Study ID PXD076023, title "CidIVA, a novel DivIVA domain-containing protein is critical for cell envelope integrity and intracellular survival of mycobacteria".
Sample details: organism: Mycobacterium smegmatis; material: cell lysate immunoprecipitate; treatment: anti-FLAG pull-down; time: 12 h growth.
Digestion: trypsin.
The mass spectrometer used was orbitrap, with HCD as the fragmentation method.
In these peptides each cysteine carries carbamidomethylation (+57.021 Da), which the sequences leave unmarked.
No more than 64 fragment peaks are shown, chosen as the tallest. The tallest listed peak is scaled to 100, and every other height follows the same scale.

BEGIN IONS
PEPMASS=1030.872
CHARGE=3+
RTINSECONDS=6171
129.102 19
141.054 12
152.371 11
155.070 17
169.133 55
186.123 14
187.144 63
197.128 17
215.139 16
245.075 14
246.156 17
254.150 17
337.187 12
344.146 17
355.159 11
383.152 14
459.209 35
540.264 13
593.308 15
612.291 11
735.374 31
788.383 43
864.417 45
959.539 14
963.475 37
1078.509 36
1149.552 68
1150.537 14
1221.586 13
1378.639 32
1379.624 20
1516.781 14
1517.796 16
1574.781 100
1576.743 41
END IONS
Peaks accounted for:
m/z 246.16: y2+
m/z 593.31: y5+
m/z 735.37: y7+
m/z 864.42: y8+
m/z 963.48: y9+
m/z 1078.51: y10+
m/z 1149.55: y11+
m/z 1378.64: y14+
m/z 1574.78: y16+
m/z 215.14: b2+
m/z 459.21: b4+
m/z 197.13: b2-H2O+
m/z 540.26: b5-H2O+
m/z 788.38: b7-H2O+
m/z 187.14: a2+
m/z 186.12: int GK
m/z 245.08: int DE
m/z 254.15: int PVG
m/z 344.15: int DEV
First choice: TIDEVFTGKPLTTIPVGTAADVEAAFAEAR
Certainty: 0.90
Not ruled out: none
Mods: none | Elemental formula: C138H220N34O46 | Matched intensity: 68% | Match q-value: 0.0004 | Neutral mass: 3089.594 Da | Order not fixed by the main ion series: T1-I2, D3-E4, V5-I14, P15-V16, G17-A19, F26-E28, A29-R30